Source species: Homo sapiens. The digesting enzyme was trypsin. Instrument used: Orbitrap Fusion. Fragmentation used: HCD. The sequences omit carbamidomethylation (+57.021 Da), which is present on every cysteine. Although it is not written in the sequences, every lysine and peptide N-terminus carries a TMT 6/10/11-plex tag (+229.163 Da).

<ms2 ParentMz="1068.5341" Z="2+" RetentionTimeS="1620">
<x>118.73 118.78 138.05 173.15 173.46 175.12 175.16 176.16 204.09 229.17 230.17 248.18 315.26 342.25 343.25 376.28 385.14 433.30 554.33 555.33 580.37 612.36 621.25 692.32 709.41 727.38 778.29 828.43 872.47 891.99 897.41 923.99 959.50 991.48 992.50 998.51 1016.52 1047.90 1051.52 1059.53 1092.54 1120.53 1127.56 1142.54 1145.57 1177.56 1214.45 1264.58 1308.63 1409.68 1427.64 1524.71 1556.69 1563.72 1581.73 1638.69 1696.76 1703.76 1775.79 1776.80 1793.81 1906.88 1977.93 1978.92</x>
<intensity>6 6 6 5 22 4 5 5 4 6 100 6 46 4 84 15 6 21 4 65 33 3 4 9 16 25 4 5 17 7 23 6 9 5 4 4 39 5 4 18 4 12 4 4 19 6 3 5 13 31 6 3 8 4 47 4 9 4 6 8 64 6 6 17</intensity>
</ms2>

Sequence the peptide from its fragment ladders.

The precursor ion (m/z 1068.5341, charge 2+) has a neutral mass of 2135.054 Da.

y series, read from the C-terminus, beginning at water plus a proton (19.018):
y1 376.28: +357.26 = K(+229.16)
y2 433.30: +57.02 = G
y3 580.37: +147.07 = F
y4 709.41: +129.04 = E
y5 872.47: +163.06 = Y
y6 959.50: +87.03 = S
y7 1016.52: +57.02 = G
y8 1145.57: +129.05 = E
y9 1308.63: +163.06 = Y
y10 1409.68: +101.05 = T
y11 1524.71: +115.03 = D
y12 1581.73: +57.02 = G
y13 1696.76: +115.03 = possibly D
y14 1793.81: +97.05 = P
From the last y ion to the whole peptide (MH+): 342.25 = L/I with the terminal +229.16

Series: b; read from: N-terminus; start: a proton (1.007):
b1 343.25: +342.24 = L/I with the terminal +229.16
b3 555.33: +212.08 = perhaps D + P (order unknown)
b4 612.36: +57.03 = G
b5 727.38: +115.02 = D
b6 828.43: +101.05 = T
b8 1120.53: +292.10 = perhaps E + Y (order unknown)
b9 1177.56: +57.03 = G
b10 1264.58: +87.02 = S
b11 1427.64: +163.06 = Y
b12 1556.69: +129.05 = E
b13 1703.76: +147.07 = F
From the last b ion to the whole peptide (MH+, less water): 414.29 = perhaps G + K(+229.16) (order unknown)

These singly charged ions give only part of the sequence: LP[115.03 Da]GDTYEGSYEFGK. Any L could be I.

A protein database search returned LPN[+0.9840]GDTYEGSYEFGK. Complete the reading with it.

N[+0.9840] accounts for the 115.03 gap (calc. 115.027).
The whole peptide comes to 2135.046 Da, against 2135.054 measured.

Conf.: 99%
Peak annotations: 230.17 is tag ion, 315.26 is a1, 343.25 is b1, 376.28 is y1, 385.14 is int(PN[+0.9840]GD), 433.30 is y2, 555.33 is b3, 580.37 is y3, 612.36 is b4, 709.41 is y4, 727.38 is b5, 828.43 is b6, 872.47 is y5, 897.41 is y14(2+), 959.50 is y6, 998.51 is y7-H2O, 1016.52 is y7, 1059.53 is prec-H2O(2+), 1092.54 is a8, 1120.53 is b8, 1127.56 is y8-H2O, 1145.57 is y8, 1177.56 is b9, 1264.58 is b10, 1308.63 is y9, 1409.68 is y10, 1427.64 is b11, 1524.71 is y11, 1556.69 is b12, 1563.72 is y12-H2O, 1581.73 is y12, 1696.76 is y13, 1703.76 is b13, 1775.79 is y14-H2O, 1776.80 is y14-H2O M+1, 1793.81 is y14